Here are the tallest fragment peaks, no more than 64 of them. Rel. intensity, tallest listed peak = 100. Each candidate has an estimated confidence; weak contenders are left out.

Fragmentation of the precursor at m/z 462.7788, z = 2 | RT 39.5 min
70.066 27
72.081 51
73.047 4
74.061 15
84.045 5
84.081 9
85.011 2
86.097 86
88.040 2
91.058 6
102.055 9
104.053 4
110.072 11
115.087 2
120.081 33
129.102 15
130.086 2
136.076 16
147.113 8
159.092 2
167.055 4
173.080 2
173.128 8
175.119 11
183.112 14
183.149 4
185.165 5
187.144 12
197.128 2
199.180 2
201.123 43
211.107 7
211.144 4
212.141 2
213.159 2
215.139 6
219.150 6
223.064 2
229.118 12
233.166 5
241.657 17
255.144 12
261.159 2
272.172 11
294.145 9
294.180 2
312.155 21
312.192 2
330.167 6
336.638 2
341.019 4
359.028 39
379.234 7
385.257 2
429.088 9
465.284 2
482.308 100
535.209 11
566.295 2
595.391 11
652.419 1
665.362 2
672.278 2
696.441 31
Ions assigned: imm(P) (70.066), imm(V) (72.081), imm(T) (74.061), imm(E-18) (84.045), imm(L/I) (86.097), a1 (102.055), y1 (175.119), int LP-28 (183.149), int TL-28 (187.144), int TL-18 (197.128), a2 (201.123), b2-18 (211.107), int LP (211.144), int TL (215.139), b2 (229.118), y4(2+) (241.657), y2-17 (255.144), y2 (272.172), int TLP-18 (294.180), b3-18 (312.155), int TLP (312.192), b3 (330.167), y3 (385.257), y4-17 (465.284), y4 (482.308), y5 (595.391), y6 (696.441)
Interpretation: EVTLPLPR, good; alternatively DITHVVLK, speculative
The evidence is split between these peptides.
Chemical formula: C42H73N11O12
Precursor error: -1.0 ppm
Share of listed intensity explained: 67%
Bonds covered: 6 of 7
Neutral mass: 923.543 Da

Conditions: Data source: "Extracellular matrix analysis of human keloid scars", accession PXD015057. The sample comes from Homo sapiens. Recorded for this sample: material: dermis (de-epithelialized skin); extract: 0.5 M sodium chloride (loosely bound ECM fraction). Proteolysis was carried out with trypsin. Acquired on Q Exactive.